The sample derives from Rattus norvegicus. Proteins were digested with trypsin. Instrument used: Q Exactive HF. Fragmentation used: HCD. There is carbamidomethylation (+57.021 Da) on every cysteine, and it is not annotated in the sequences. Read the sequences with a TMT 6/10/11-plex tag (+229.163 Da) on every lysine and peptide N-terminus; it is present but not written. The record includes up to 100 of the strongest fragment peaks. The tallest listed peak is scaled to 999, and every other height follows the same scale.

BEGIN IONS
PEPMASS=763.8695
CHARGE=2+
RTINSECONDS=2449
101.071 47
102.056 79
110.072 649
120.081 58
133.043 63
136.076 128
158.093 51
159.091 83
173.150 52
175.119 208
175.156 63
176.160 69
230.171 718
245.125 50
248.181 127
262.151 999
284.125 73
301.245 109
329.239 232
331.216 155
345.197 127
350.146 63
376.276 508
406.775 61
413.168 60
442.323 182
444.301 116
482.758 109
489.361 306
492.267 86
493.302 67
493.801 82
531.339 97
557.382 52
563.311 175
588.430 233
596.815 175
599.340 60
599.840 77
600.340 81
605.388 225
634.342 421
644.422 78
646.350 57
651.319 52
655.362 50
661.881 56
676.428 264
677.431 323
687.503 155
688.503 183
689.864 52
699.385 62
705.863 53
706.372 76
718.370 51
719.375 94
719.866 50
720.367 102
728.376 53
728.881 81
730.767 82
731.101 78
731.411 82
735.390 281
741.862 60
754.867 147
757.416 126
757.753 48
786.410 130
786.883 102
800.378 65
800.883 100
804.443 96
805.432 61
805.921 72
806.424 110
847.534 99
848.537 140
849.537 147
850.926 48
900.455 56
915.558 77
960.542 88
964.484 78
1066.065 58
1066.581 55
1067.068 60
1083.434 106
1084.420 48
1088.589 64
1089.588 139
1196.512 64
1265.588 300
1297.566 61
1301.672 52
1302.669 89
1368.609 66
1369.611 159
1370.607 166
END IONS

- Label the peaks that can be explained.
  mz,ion
175.119,y1 +R
262.151,y2 +S
1083.434,y8
1196.512,y9 +I
331.216,b1 +T
444.301,b2 +I
531.339,b3 +S
644.422,b4 +L
804.443,b5 +C
964.484,b6 +C
1265.588,b8 +WD
158.093,y1-NH3
245.125,y2-NH3
754.867,precursor-H2O 2+
133.043,Imm-C(cam)
159.091,Imm-W
230.171,whole tag

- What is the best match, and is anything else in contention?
  TISLCCWDSR
Reliability: confident, 99%
Not ruled out: none close

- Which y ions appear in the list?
  y1, y2, y8 and y9.

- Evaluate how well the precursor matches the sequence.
  The expected m/z is 763.8683, making the error +1.6 ppm.

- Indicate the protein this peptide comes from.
  Cleavage stimulation factor subunit 1 (Cstf1, Q5BJQ6), residues 375 to 384.